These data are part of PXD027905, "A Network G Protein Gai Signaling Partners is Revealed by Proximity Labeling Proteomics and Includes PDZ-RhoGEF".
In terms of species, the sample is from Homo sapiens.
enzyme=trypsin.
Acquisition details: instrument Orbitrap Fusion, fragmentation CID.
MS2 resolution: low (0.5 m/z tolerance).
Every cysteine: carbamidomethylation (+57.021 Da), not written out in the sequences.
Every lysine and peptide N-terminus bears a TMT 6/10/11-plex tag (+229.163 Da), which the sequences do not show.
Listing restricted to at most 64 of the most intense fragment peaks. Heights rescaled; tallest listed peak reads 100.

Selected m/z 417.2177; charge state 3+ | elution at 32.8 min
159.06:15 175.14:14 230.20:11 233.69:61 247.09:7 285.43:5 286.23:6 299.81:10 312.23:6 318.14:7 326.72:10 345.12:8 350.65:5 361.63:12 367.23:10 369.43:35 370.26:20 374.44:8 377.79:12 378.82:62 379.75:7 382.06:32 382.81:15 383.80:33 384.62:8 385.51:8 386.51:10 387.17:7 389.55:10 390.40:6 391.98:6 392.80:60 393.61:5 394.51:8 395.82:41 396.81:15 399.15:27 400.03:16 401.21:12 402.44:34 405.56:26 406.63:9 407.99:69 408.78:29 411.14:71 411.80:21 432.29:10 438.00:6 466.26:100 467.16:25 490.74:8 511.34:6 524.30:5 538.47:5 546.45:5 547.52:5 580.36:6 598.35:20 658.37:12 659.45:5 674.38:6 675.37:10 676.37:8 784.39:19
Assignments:
- 175.14: y1
- 312.23: y2
- 466.26: y4
- 233.69: y4++
- 326.72: y5++
- 367.23: b1
- 511.34: b3
- 598.35: b4
- 299.81: b4++
- 784.39: b5
- 392.80: b5++
- 538.47: b8++
- 580.36: b4-H2O
- 383.80: b5-H2O++
- 432.29: b6-H2O++
- 411.14: precursor-H2O+++
- 159.06: immonium W
- 467.16: y4 13C
Ranking:
  HSGSWPGHR | 99%
Molecular formula: C52[13C]4H81N18[15N]O14 | Monoisotopic mass: 1248.6315 Da | Precursor mass error: -0.2 ppm | Explained intensity: 41% | Backbone bonds with an ion: 6 of 8 | Residues whose order the peaks leave open: S2-G3, P6-G7